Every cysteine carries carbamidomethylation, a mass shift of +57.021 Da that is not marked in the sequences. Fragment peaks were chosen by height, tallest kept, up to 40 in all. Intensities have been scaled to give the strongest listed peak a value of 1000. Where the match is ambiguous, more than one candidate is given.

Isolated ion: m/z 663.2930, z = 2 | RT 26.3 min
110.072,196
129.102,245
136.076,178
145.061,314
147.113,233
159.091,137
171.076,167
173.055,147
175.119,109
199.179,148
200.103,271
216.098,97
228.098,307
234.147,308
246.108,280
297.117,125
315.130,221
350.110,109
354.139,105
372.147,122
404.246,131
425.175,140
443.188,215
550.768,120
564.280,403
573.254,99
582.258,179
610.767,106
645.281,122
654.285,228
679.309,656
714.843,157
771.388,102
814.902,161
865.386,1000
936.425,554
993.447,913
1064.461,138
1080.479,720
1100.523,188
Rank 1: SGTSGAWDCGLSK 99%
Modifications: only the fixed ones | Theoretical neutral mass: 1324.5718 Da | Precursor mass error: -0.2 ppm | Intensity explained: 73% | Bond coverage: 10 of 12 | Protein match: Docking protein 1 (Dok1, P97465) | Protein's organism: Mus musculus
Peak assignments: 865.386 y7 | 993.447 y9 | 1080.479 y10 | 679.309 y6 | 936.425 y8 | 564.280 y5 | 145.061 b2 | 234.147 y2 | 228.098 b3-18 | 246.108 b3 | 129.102 y1-18 | 147.113 y1 | 654.285 prec-18^2+ | 315.130 b4-18 | 443.188 b6-18 | 582.258 y11-18^2+ | 159.091 imm(W) | 404.246 y4 | 372.147 b5-18 | 610.767 y12-18^2+ | 216.098 SGA internal

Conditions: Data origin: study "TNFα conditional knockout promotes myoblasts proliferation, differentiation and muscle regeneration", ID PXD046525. The origin of the sample is Mus musculus. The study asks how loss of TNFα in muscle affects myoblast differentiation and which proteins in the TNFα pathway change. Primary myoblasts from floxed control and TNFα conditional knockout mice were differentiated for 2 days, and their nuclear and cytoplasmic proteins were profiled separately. Experimental condition: material: primary myoblasts; genotype: floxed control (Tnf flox); time: 2 days differentiation; extract: cytoplasmic protein fraction. Proteolytic enzyme: trypsin. The mass spectrometer used was Orbitrap Exploris 480, with HCD as the fragmentation method.